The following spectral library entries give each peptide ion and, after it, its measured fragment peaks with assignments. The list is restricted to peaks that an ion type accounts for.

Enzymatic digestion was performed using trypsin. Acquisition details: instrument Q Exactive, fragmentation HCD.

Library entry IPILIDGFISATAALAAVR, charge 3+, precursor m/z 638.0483
[145.0969,825] [int(AT-CO)]
[155.0813,1026] [int(AT-H2O)]
[173.0918,1337] [int(AT)]
[175.1186,3083] [y(1)]
[183.1489,2496] [a(2)]
[185.1282,917] [int(AL)]
[211.1437,3557] [b(2)]
[256.1650,1226] [int(AAL)]
[257.1600,1549] [y(2)-NH3]
[274.1867,1292] [y(2)]
[324.2278,3774] [b(3)]
[345.2240,2751] [y(3)]
[409.3172,1086] [a(4)]
[416.2610,6304] [y(4)]
[433.2074,1215] [int(IDGF)]
[437.3124,3184] [b(4)]
[529.3454,6421] [y(5)]
[550.3955,871] [b(5)]
[552.3386,1354] [int(PILID)]
[600.3823,10000] [y(6)]
[671.4194,5405] [y(7)]
[722.4434,1578] [b(7)]
[772.4656,5024] [y(8)]
[841.5182,936] [a(8)]
[843.5057,1631] [y(9)]
[869.5120,5259] [b(8)]
[912.5286,1946] [y(10)-H2O]
[930.5371,4204] [y(10)]
[982.5930,2034] [b(9)]
[1051.6161,1382] [b(10)-H2O]
Probability: 0.99

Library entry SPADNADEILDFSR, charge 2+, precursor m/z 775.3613
[120.0808,2308] [Imm-F]
[141.1020,1908] [int(PA-CO)]
[157.0970,8877] [a(2)]
[158.0924,992] [y(1)-NH3]
[169.0968,1964] [int(PA)]
[175.1187,3232] [y(1)]
[185.0918,10000] [b(2)]
[238.1181,2896] [b(3)-H2O]
[256.1287,4468] [b(3)]
[262.1508,2015] [y(2)]
[284.1235,4766] [int(PAD)]
[353.1444,1110] [b(4)-H2O]
[371.1552,3223] [b(4)]
[409.2186,8896] [y(3)]
[468.1707,2072] [b(5)-NH3]
[485.1995,1100] [b(5)]
[524.2456,3743] [y(4)]
[556.2348,977] [b(6)]
[637.3295,5669] [y(5)]
[731.8434,1052] [y(13)++]
[732.3451,1829] [y(13)++ isotope]
[750.4128,3496] [y(6)]
[879.4556,4971] [y(7)]
[994.4821,6523] [y(8)]
[1065.5201,4739] [y(9)]
[1179.5631,4258] [y(10)]
[1180.5642,4500] [y(10) isotope]
[1294.5905,4675] [y(11)]
[1295.5928,5630] [y(11) isotope]
[1365.6252,4241] [y(12)]
[1366.6289,5107] [y(12) isotope]
Probability: 0.99

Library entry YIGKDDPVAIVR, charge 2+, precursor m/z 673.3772
[136.0755,6904] [Imm-Y]
[175.1187,2278] [y(1)]
[186.1234,4346] [int(GK)]
[197.1281,479] [int(PV)]
[213.1594,482] [int(IV)]
[249.1593,8491] [a(2)]
[274.1867,871] [y(2)]
[277.1542,1262] [b(2)]
[301.1497,731] [int(GKD)]
[416.1767,1678] [int(GKDD)]
[458.3076,618] [y(4)]
[506.7925,1049] [y(9)++]
[535.3030,3083] [y(10)++]
[591.8448,1155] [y(11)++]
[654.4285,10000] [y(6)]
[692.3236,658] [b(6)]
[769.4549,2028] [y(7)]
[884.4819,4055] [y(8)]
[1069.5985,4966] [y(10)]
Probability: 0.99

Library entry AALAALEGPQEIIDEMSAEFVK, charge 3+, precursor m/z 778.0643
[185.1282,1897] [int(AL)]
[226.1183,3164] [int(PQ)]
[229.1179,1548] [int(ID)]
[245.0764,2296] [int(DE)]
[246.1806,2240] [y(2)]
[256.1652,8569] [b(3)]
[283.1396,2374] [int(GPQ)]
[288.1187,1898] [int(SAE)]
[299.2070,1501] [a(4)]
[327.2023,5376] [b(4)]
[348.1555,1296] [int(AEF)]
[355.1609,2832] [int(PQE)]
[370.2439,1974] [a(5)]
[393.2486,4265] [y(3)]
[398.2391,5991] [b(5)]
[412.1821,3721] [int(EGPQ)]
[511.3233,2428] [b(6)]
[522.2920,2876] [y(4)]
[593.3298,2759] [y(5)]
[640.3658,2581] [b(7)]
[680.3608,5425] [y(6)]
[811.4001,3901] [y(7)]
[940.4421,3357] [y(8)]
[1051.5406,3320] [b(11)]
[1055.4708,10000] [y(9)]
[1168.5543,6558] [y(10)]
[1281.6378,2123] [y(11)]
Probability: 0.99

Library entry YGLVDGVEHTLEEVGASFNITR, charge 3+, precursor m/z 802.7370
[175.1187,1244] [y(1)]
[193.0969,707] [a(2)]
[221.0917,4377] [b(2)]
[267.1081,838] [int(EH)]
[276.1657,743] [y(2)]
[334.1755,3914] [b(3)]
[503.2932,1313] [y(4)]
[650.3613,1697] [y(5)]
[721.8419,518] [b(13)++]
[737.3926,3025] [y(6)]
[787.4021,622] [y(14)++]
[787.9016,686] [y(14)++ isotope]
[808.4302,2068] [y(7)]
[865.4512,10000] [y(8)]
[964.5199,2250] [y(9)]
[978.4765,526] [y(18)-H2O++]
[987.4812,1159] [y(18)++]
[1037.0125,718] [y(19)++]
[1037.5157,1155] [y(19)++ isotope]
[1093.5621,1982] [y(10)]
[1222.6029,2107] [y(11)]
[1313.6327,547] [b(12)]
[1335.6887,1556] [y(12)]
[1436.7363,1707] [y(13)]
[1442.6793,908] [b(13)]
Probability: 0.99